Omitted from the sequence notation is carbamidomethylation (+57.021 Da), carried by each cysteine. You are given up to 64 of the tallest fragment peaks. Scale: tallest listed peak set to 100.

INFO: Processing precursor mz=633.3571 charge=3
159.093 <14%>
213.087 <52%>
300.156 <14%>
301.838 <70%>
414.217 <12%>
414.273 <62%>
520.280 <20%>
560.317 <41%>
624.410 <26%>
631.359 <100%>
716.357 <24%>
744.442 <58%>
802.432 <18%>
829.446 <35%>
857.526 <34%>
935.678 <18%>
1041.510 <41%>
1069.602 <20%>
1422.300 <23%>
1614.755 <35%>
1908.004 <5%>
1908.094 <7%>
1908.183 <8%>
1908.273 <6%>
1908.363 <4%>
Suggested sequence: TPLGEAFLPDLLAGAWVK (prob. 90%)
Chemical formula: C91H140N20O24 | Calculated mass: 1897.0349 Da | Precursor mass error: +7.6 ppm | Backbone bonds with an ion: 6 of 17 | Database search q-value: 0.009 | Precursor neutral mass: 1897.049 Da
Fragment annotation:
159.093 <14%> imm. W
213.087 <52%> int. PD
300.156 <14%> int. LGE
301.838 <70%> ?
414.217 <12%> ?
414.273 <62%> ?
520.280 <20%> ?
560.317 <41%> y5
624.410 <26%> ?
631.359 <100%> y6
716.357 <24%> b7
744.442 <58%> y7
802.432 <18%> ?
829.446 <35%> b8
857.526 <34%> y8
935.678 <18%> ?
1041.510 <41%> b10
1069.602 <20%> y10
1422.300 <23%> ?
1614.755 <35%> ?
1908.004 <5%> ?
1908.094 <7%> ?
1908.183 <8%> ?
1908.273 <6%> ?
1908.363 <4%> ?

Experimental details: In terms of species, the sample is from Sordaria macrospora. The sample: strain: R19027 (wild type); genotype: wild type; genome: PRJNA391581; material: mycelium; time: 7 days; medium: BMM liquid medium; method: trypsin digestion, pH 8. Enzyme used for proteolysis: trypsin.